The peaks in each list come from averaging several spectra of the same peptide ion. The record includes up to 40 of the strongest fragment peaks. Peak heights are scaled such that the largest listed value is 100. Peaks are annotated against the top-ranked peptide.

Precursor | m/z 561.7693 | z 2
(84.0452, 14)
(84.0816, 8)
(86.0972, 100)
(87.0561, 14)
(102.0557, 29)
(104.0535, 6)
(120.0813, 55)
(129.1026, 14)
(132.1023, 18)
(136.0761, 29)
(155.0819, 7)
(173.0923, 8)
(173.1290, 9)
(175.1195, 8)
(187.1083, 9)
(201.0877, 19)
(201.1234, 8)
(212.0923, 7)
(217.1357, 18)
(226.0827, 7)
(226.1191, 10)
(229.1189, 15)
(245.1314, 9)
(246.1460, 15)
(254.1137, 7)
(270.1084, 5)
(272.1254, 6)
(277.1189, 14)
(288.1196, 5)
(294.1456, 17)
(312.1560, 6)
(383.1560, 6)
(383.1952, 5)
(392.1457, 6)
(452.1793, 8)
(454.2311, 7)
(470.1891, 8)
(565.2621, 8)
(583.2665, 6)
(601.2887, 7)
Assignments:
132.1023: y1
246.1460: y2
201.0877: b2
272.1254: b3
601.2887: b6
229.1189: y2-NH3
254.1137: b3-H2O
383.1560: b4-H2O
470.1891: b5-H2O
102.0557: a1
173.0923: a2
173.1290: int SL-CO
201.1234: int SL
270.1084: int AES-H2O
277.1189: int FE
288.1196: int AES
84.0452: Imm-E-H2O
86.0972: Imm-L/I
87.0561: Imm-N
120.0813: Imm-F
Possible identities:
1. EAAESLFENL, probability 99%
Molecular formula: C49H75N11O19; Theoretical neutral mass: 1121.5241 Da; Bond coverage: 5 of 9; Protein's organism: Escherichia coli

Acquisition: Derived from Escherichia coli. The spectra were recorded with HCD fragmentation.